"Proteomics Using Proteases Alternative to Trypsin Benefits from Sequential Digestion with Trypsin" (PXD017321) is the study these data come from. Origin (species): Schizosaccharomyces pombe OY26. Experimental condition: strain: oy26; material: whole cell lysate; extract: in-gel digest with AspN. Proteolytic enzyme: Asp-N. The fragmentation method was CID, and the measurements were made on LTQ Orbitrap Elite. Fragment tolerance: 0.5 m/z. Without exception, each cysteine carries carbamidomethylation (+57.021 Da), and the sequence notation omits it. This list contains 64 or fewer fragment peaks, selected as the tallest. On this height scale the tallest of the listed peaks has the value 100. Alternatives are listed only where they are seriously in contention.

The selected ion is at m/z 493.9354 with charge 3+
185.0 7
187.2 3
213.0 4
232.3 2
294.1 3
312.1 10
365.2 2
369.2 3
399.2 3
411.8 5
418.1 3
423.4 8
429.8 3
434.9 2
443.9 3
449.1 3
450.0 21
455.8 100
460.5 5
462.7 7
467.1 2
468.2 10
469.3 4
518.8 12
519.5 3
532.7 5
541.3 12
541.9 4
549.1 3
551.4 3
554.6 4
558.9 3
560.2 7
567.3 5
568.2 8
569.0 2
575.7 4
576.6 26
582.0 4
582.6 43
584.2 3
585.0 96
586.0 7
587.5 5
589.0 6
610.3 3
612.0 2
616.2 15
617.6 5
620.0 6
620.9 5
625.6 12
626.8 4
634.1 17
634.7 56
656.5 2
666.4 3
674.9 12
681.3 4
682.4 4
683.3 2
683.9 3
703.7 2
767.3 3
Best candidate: DPVSNASKALKHVN [0.99]
Formula: C63H106N20O21 | Intensity explained: 48% | Cleavages seen: 8 of 13 | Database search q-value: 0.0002 | Source protein: Probable sulfite reductase [NADPH] flavoprotein component (SPCC584.01c, Q09878) | Location: 212-225 | Protein's organism: Schizosaccharomyces pombe | Observed mass: 1478.784 Da | Residues the ladder does not order: N5-A6, S7-K8, L10-K11, H12-N14
Fragment annotation:
185.0 7 none
187.2 3 none
213.0 4 b2
232.3 2 none
294.1 3 none
312.1 10 b3
365.2 2 none
369.2 3 y3
399.2 3 b4
411.8 5 none
418.1 3 none
423.4 8 none
429.8 3 none
434.9 2 none
443.9 3 none
449.1 3 none
450.0 21 none
455.8 100 y13+++
460.5 5 none
462.7 7 none
467.1 2 none
468.2 10 none
469.3 4 none
518.8 12 none
519.5 3 none
532.7 5 none
541.3 12 y10++
541.9 4 none
549.1 3 none
551.4 3 none
554.6 4 none
558.9 3 none
560.2 7 none
567.3 5 none
568.2 8 none
569.0 2 none
575.7 4 none
576.6 26 none
582.0 4 none
582.6 43 none
584.2 3 b6
585.0 96 y11++
586.0 7 none
587.5 5 none
589.0 6 none
610.3 3 y5
612.0 2 none
616.2 15 b12-H2O++ or b12-NH3++
617.6 5 none
620.0 6 none
620.9 5 none
625.6 12 none
626.8 4 none
634.1 17 none
634.7 56 y12++
656.5 2 none
666.4 3 none
674.9 12 none
681.3 4 y6
682.4 4 none
683.3 2 none
683.9 3 none
703.7 2 none
767.3 3 none